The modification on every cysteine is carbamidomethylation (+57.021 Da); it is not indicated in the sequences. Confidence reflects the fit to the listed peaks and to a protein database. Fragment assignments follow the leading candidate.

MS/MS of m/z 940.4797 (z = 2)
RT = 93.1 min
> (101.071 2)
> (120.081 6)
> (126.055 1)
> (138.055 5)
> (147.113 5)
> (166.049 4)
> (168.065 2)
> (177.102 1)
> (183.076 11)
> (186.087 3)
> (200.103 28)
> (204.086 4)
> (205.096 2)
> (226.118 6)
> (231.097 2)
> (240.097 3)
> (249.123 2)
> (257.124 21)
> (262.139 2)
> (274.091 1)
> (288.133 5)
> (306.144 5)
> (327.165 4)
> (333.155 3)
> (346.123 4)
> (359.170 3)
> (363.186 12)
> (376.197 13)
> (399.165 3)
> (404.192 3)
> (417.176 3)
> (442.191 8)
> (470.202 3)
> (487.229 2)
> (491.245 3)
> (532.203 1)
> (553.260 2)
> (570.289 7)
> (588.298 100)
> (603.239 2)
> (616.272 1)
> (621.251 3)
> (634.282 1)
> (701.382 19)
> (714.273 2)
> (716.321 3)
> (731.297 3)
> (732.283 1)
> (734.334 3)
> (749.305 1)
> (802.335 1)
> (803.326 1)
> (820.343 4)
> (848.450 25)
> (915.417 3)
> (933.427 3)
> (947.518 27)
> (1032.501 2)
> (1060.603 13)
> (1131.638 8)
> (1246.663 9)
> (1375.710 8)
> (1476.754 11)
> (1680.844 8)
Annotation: imm Q at 101.071, imm F at 120.081, y1+ at 147.113, internal GF-CO at 177.102, b2-NH3+ at 183.076, internal QG at 186.087, b2+ at 200.103, internal GF at 205.096, internal PQ at 226.118, internal TE at 231.097, b3-NH3+ at 240.097, internal FT at 249.123, b3+ at 257.124, y2+ at 262.139, internal GFT-H2O at 288.133, internal GFT at 306.144, internal PQT at 327.165, internal QGF at 333.155, internal TED at 346.123, y3+ at 363.186, a4+ at 376.197, b4+ at 404.192, internal PQTD at 442.191, b5-H2O+ at 487.229, y4+ at 491.245, y5-H2O+ at 570.289, y5+ at 588.298, b6-H2O+ at 616.272, b6+ at 634.282, y6+ at 701.382, b7-H2O+ at 731.297, b7-NH3+ at 732.283, b7+ at 749.305, b8-H2O+ at 802.335, b8-NH3+ at 803.326, b8+ at 820.343, y7+ at 848.450, b9-H2O+ at 915.417, b9+ at 933.427, y8+ at 947.518, b10+ at 1032.501, y9+ at 1060.603, y10+ at 1131.638, y11+ at 1246.663, y12+ at 1375.710, y13+ at 1476.754, y15+ at 1680.844
Sequences that fit: {"AQGFTEDAIVFLPQTDK": "99%"}
PTMs: none | Molecular formula: C85H130N20O28 | Protein: Prostaglandin-H2 D-isomerase (PTGDS, O97921) | Order not shown by the fragments: A1-Q2

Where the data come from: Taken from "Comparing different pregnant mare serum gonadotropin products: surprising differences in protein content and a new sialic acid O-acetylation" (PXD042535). Organism of origin: Equus caballus. Sample details: material: pregnant mare serum gonadotropin product; product: company D. Enzyme: trypsin. MS/MS acquired on Q Exactive.